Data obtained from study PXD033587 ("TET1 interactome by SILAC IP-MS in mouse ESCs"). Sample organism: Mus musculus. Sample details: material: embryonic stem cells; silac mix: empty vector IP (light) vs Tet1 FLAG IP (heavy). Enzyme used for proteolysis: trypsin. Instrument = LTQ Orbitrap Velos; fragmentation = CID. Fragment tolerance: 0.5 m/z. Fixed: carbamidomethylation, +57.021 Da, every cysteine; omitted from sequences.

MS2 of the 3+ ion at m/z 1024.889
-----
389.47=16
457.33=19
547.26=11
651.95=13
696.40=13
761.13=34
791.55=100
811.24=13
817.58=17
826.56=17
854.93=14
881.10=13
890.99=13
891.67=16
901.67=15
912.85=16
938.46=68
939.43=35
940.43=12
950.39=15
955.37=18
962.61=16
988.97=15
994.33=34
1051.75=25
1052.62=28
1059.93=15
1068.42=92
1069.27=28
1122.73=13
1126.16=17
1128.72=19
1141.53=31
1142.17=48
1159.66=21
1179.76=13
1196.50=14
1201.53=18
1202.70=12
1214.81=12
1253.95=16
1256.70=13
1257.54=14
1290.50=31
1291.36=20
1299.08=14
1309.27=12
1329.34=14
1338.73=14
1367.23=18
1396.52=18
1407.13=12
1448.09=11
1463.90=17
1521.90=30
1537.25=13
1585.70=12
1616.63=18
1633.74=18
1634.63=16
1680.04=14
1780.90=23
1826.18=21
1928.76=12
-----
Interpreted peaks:
457.33 → b5
761.13 → b16++
791.55 → y7
817.58 → b17++
890.99 → b18++
938.46 → y8
939.43 → y8 M+1
955.37 → y17++
1051.75 → y9
1068.42 → b21++
1141.53 → b22++
1179.76 → y10
1290.50 → b25++
1338.73 → b26++
1396.52 → b27++
1463.90 → b15 or y27-H2O++
1633.74 → b17
1634.63 → b17 M+1
1780.90 → b18
Peptide: AGTQVPVLGPEDDLAGIFLQIFPLSPDPR[+10.0083] (good)
Mods: a heavy SILAC label on R29 | Theoretical neutral mass: 3071.6207 Da | Explained intensity: 44% | Precursor neutral mass: 3071.645 Da | Residues the ladder does not order: A1-V5, P6-D12, D13-G16, P23-S25, P28-R29